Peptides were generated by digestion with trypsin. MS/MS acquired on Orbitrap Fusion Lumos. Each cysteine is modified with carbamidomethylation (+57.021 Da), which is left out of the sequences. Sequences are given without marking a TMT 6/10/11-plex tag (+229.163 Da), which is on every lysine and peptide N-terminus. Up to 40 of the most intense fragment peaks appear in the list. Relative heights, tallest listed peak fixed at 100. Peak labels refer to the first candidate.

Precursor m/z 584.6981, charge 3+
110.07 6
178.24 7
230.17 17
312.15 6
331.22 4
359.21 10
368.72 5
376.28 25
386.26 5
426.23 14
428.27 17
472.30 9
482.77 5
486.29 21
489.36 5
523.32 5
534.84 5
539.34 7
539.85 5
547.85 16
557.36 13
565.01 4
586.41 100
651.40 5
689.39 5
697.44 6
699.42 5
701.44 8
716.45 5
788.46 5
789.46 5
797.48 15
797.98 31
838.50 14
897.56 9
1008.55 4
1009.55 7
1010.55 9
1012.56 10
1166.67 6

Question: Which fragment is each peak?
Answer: 376.28 -> y1+, 489.36 -> y2+, 586.41 -> y3+, 701.44 -> y4+, 897.56 -> y6+, 697.44 -> y10++, 359.21 -> b1+, 472.30 -> b2+, 699.42 -> b4+, 428.27 -> b5++, 1166.67 -> b8+, 838.50 -> b5-NH3+, 331.22 -> a1+, 312.15 -> internal PVD, 230.17 -> tag ion

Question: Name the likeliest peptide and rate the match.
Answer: EILNRPVDPIK [99%]

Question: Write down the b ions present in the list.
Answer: b1, b2, b4, b5 and b8.

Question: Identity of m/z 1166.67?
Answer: The ion observed at m/z 1166.67 is b8+. It represents the first 8 residues (EILNRPVD), charge 1+.